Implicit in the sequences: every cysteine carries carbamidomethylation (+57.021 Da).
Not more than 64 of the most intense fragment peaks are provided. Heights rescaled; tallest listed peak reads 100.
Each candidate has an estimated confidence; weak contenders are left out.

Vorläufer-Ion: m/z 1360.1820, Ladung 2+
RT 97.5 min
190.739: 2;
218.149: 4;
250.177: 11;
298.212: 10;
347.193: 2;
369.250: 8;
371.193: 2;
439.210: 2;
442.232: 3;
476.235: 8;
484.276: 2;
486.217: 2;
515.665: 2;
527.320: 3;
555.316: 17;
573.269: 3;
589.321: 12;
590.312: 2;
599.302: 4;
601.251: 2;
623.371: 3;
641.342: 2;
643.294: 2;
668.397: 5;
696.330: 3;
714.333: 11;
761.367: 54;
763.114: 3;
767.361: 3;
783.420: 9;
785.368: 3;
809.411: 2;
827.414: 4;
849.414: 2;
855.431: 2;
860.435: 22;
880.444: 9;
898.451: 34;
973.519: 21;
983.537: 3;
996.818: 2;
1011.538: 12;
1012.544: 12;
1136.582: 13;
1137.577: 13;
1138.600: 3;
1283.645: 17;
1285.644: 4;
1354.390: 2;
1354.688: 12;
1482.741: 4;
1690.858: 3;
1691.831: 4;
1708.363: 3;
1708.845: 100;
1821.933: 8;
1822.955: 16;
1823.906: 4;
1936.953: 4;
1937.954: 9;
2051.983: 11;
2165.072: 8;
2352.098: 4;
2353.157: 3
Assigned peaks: 218.149 y2+, 347.193 y3+, 476.235 y4+, 589.321 y5+, 761.367 y7+, 860.435 y8+, 973.519 y9+, 1136.582 y10+, 1283.645 y11+, 1354.688 y12+, 1482.741 y13+, 1708.845 y15+, 1821.933 y16+, 1936.953 y17+, 2051.983 y18+, 2165.072 y19+, 298.212 b3+, 369.250 b4+, 555.316 b6+, 668.397 b7+, 783.420 b8+, 898.451 b9+, 1011.538 b10+, 880.444 b9-H2O+, 527.320 a6+, 983.537 a10+, 371.193 int(LAGE), 573.269 int(PEQAF), 1012.544 b10+ 13C, 1137.577 y10+ 13C, 1937.954 y17+ 13C
Proposed peptides:
* AILAGELDDLPEQAFYLVGDIEEAK - probable
PTMs: none
Elemental formula: C123H191N27O42
Theoretical neutral mass: 2718.3640 Da
Backbone bonds with an ion: 18 of 24
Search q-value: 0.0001
Protein match: ATP synthase subunit beta (atpD, P26527)
Organism: Synechocystis sp.
Precursor neutral mass: 2718.349 Da
Residues whose order the peaks leave open: A1-L3, G5-E6, P11-E12, G19-D20, A24-K25

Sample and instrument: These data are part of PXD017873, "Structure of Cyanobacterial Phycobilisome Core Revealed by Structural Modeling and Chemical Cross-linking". The biological source of the sample is Synechocystis sp. PCC 6803 substr. GT-S. The study aims to model the structure of the cyanobacterial phycobilisome core and its coupling to the photosystems. Isolated phycobilisome core preparations were cross-linked with an isotope-coded cross-linker, and the cross-links were identified by mass spectrometry. The cross-link restraints were combined with homology modeling. Sample details: treatment: BS3 chemical cross-linking. The sample was digested using trypsin. Tandem mass spectra were obtained on Q Exactive HF.